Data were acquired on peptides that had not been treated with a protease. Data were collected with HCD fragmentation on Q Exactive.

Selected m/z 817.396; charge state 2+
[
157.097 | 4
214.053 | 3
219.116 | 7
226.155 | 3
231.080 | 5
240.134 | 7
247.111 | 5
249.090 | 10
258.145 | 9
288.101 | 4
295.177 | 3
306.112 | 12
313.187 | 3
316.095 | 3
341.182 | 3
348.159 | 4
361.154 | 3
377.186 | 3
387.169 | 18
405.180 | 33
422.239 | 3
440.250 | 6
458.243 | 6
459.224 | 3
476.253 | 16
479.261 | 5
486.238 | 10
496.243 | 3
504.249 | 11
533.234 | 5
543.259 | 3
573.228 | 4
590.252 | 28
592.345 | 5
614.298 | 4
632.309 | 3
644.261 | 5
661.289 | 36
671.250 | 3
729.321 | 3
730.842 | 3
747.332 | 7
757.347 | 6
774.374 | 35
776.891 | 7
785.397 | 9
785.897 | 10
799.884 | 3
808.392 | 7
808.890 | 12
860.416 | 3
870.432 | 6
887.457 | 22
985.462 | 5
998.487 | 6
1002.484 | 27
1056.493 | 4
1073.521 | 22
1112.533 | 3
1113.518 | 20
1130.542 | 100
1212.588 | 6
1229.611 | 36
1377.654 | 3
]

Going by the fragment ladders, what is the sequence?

With m/z 817.396 and charge 2+, the precursor has a neutral mass of 1632.777 Da.

y series, read from the C-terminus, starting from water plus a proton (19.018):
y 533.234: +514.216 = an unresolved gap
y 590.252: +57.018 = G
y 661.289: +71.037 = A
y 774.374: +113.085 = L/I
y 887.457: +113.083 = L/I
y 1002.484: +115.027 = D
y 1073.521: +71.037 = A
y 1130.542: +57.021 = G
y 1229.611: +99.069 = V
Whole peptide (MH+) minus the last y ion: 404.17 = an unresolved gap

b series, read from the N-terminus, starting from a proton (1.007):
b 157.097: +156.090 = a gap that may be R, or G + V (this step gives no order)
b 258.145: +101.048 = T
b 405.180: +147.035 = M(+15.99)
b 504.249: +99.069 = V
b 632.309: +128.060 = a gap that may be Q, or A + G (this step gives no order)
b 747.332: +115.023 = D
b 860.416: +113.084 = L/I

These singly charged ions give only part of the sequence: [gap 156.090]TM(ox)VGADLLAG[gap 514.216]. I and L are not distinguished.

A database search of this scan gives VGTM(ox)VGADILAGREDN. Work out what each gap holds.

156.090: VG, 156.090 by calculation
514.216: REDN, 514.214 by calculation
The peptide's calculated mass is 1632.778 Da.

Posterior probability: 99%
Fragment ions: [(157.097, "b2"), (219.116, "internal M(ox)V-CO"), (231.080, "internal TM(ox)-H2O"), (240.134, "b3-H2O"), (247.111, "internal M(ox)V"), (249.090, "internal TM(ox)"), (258.145, "b3"), (288.101, "internal GTM(ox)-H2O"), (306.112, "internal GTM(ox)"), (341.182, "b4-CH4SO"), (348.159, "internal TM(ox)V"), (377.186, "a4"), (387.169, "b4-H2O"), (405.180, "b4"), (440.250, "b5-CH4SO"), (476.253, "a5"), (486.238, "b5-H2O"), (504.249, "b5"), (533.234, "y4"), (543.259, "b6-H2O"), (573.228, "y5-NH3"), (590.252, "y5"), (614.298, "b7-H2O"), (632.309, "b7"), (644.261, "y6-NH3"), (661.289, "y6"), (729.321, "b8-H2O"), (730.842, "y14-NH3++"), (747.332, "b8"), (757.347, "y7-NH3"), (774.374, "y7"), (785.397, "parent-CH4SO++"), (785.897, "parent-CH4SO++ isotope"), (808.392, "parent-H2O++"), (808.890, "parent-NH3++"), (860.416, "b9"), (870.432, "y8-NH3"), (887.457, "y8"), (985.462, "y9-NH3"), (1002.484, "y9"), (1056.493, "y10-NH3"), (1073.521, "y10"), (1112.533, "y11-H2O"), (1113.518, "y11-NH3"), (1130.542, "y11"), (1212.588, "y12-NH3"), (1229.611, "y12")]